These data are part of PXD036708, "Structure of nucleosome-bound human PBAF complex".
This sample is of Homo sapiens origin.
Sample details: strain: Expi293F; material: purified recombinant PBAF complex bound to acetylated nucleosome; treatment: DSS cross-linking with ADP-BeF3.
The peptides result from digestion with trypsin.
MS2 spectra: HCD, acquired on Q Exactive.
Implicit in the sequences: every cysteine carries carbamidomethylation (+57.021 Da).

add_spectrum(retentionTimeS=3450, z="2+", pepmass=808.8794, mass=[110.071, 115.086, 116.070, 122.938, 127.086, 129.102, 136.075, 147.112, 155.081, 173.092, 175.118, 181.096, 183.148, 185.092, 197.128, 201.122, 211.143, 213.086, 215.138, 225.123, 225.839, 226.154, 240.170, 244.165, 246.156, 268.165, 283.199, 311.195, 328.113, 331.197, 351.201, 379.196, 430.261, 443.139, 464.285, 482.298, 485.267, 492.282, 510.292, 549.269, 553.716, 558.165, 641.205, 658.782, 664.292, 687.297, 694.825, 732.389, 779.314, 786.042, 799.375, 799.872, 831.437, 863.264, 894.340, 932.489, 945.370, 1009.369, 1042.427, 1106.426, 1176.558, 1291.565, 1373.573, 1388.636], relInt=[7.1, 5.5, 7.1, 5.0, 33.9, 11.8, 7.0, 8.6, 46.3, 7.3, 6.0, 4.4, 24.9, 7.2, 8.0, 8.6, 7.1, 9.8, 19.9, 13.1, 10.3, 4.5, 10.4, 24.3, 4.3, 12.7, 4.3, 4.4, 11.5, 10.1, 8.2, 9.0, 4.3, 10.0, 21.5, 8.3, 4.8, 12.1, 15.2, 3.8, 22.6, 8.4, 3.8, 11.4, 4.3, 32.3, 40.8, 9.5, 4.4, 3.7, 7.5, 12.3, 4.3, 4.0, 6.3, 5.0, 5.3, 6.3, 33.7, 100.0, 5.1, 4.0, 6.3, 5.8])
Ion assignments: 175.118 -> y1 +R, 246.156 -> y2 +A, 732.389 -> y6, 831.437 -> y7 +V, 932.489 -> y8 +T, 1176.558 -> y10 +DE, 1291.565 -> y11 +D, 1388.636 -> y12 +P, 694.825 -> y12 2+, 201.122 -> a2, 799.872 -> prec-H2O 2+
Likeliest peptide: EVPDDETVNQMIAR [fairly high, 90%]
Chemical formula: C66H109N19O26S; Mass error: -4.3 ppm; Explained intensity: 13%; Bond coverage: 8 of 13; From protein: SWI/SNF-related matrix-associated actin-dependent regulator of chromatin subfamily A member 4 (SMARCA4, P51532); Observed mass: 1615.744 Da; Cleavage: one end was not made by the enzyme; Order taken from the database: E1-V2, D5-E6, N9-I12